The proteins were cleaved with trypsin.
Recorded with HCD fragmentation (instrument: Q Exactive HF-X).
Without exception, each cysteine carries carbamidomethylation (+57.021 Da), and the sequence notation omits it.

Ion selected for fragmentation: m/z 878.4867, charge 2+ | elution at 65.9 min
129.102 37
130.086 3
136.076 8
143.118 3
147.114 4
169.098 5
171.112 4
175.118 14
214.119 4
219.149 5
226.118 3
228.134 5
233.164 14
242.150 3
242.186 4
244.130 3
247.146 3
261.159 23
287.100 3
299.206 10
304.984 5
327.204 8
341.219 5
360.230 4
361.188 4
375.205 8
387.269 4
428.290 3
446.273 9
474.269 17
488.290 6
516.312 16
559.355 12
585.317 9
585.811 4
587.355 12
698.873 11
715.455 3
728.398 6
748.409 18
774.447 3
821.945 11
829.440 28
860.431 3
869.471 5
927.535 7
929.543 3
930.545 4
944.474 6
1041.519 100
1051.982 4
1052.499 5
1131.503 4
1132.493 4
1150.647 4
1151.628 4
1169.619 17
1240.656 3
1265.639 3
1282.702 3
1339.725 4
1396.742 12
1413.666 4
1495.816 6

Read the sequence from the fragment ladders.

The uncharged mass of the precursor at m/z 878.4867 (2+) is 1754.959 Da.

Reading the y ions from the C-terminus, with water plus a proton (19.018) as the start:
y1 175.118: +156.100 = R
y3 387.269: +212.151 = a gap (could be L/I + V, in either order)
y4 516.312: +129.043 = E
y6 728.398: +212.086 = a gap (could be D + P, in either order)
y7 829.440: +101.042 = T
y8 944.474: +115.034 = D
y9 1041.519: +97.045 = P
y10 1169.619: +128.100 = K
y11 1282.702: +113.083 = L/I
y12 1339.725: +57.023 = G
y13 1396.742: +57.017 = G
y14 1495.816: +99.074 = V
Gap from the last y ion to MH+: 260.15 = a gap (could be F + L/I, in either order)

The b ladder begins at 1.007 (a proton) and is read from the N-terminus:
b2 261.159: +260.152 = a gap (could be F + L/I, in either order)
b3 360.230: +99.071 = V
b? 474.269: +114.039 = a mass that would fit N, or G + G
b? 587.355: +113.086 = L/I
b? 715.455: +128.100 = K
b? 927.535: +212.080 = a gap (could be D + P, in either order)
b? 1240.656: +313.121 = a gap, left open

What the steps support is <gap 260.152>VGGLKPDT<gap 212.086>E<gap 212.151>R; they leave the rest open. I and L are not distinguished.

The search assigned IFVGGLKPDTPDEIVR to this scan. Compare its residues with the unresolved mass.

- IF: calculated 260.152, observed 260.152
- PD: calculated 212.080, observed 212.086
- IV: calculated 212.152, observed 212.151
Its calculated mass is 1754.957 Da, and the precursor gives 1754.959.

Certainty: 99%
Fragment ions: y1 (175.118) | y3 (387.269) | y4 (516.312) | y6 (728.398) | y7 (829.440) | y8 (944.474) | y9 (1041.519) | y10 (1169.619) | y10²⁺ (585.317) | y11 (1282.702) | y12 (1339.725) | y13 (1396.742) | y13²⁺ (698.873) | y14 (1495.816) | y14²⁺ (748.409) | y15²⁺ (821.945) | b2 (261.159) | b3 (360.230) | b5 (474.269) | b6 (587.355) | b7 (715.455) | b9 (927.535) | b12 (1240.656) | a2 (233.164) | a5 (446.273) | precursor-H2O²⁺ (869.471) | GL-CO internal (143.118) | GL internal (171.112) | VGG internal (214.119) | FV-CO internal (219.149) | GGL internal (228.134) | LK internal (242.186) | FV internal (247.146) | GLK internal (299.206) | VGGL internal (327.204) | FVGG internal (361.188)